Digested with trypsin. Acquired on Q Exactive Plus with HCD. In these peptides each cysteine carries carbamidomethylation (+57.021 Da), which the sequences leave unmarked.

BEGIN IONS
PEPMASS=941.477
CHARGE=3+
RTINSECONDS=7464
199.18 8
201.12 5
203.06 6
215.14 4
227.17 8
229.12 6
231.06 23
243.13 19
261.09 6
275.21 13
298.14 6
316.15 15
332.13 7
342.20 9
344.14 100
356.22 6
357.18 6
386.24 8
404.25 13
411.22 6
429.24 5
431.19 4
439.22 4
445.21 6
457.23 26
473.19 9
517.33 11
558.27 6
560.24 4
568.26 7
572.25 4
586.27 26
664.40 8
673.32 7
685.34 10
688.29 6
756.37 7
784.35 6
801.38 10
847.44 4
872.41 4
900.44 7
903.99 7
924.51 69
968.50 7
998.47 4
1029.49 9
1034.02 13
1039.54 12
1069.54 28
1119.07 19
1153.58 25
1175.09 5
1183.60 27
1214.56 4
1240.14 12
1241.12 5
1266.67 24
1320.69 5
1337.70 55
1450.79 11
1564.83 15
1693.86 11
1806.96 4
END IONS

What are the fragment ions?
199.18: internal LL-CO, 201.12: internal DL-CO, 203.06: a2, 215.14: internal LE-CO, 227.17: internal LL, 229.12: internal DL, 231.06: b2, 243.13: internal LE, 261.09: internal ME, 275.21: y2, 316.15: a3, 332.13: internal AME, 342.20: internal DLL, 344.14: b3, 356.22: internal LLE, 357.18: internal LEN, 386.24: y3-H2O, 404.25: y3, 429.24: a4, 431.19: internal EVAM, 439.22: b4-H2O, 445.21: internal AMEL, 457.23: b4, 517.33: y4, 558.27: a5, 568.26: b5-H2O, 586.27: b5, 664.40: y5, 685.34: b6, 756.37: b7, 847.44: y14++, 903.99: y15++, 924.51: y7, 968.50: y16++, 1034.02: y17++, 1039.54: y8, 1069.54: y18++, 1119.07: y19++, 1153.58: y9, 1183.60: y20++, 1240.14: y21++, 1266.67: y10, 1320.69: y11-NH3, 1337.70: y11, 1450.79: y12, 1564.83: y13, 1693.86: y14, 1806.96: y15

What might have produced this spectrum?
1. DDLLEVAMELENIALNDPYFIEKK (confidence 99%)

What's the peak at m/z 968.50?
Peak m/z 968.50 -> y16++: the last 16 residues (ELENIALNDPYFIEKK), charge 2+.

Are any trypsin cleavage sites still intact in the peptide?
Count: 1. Location: after K23.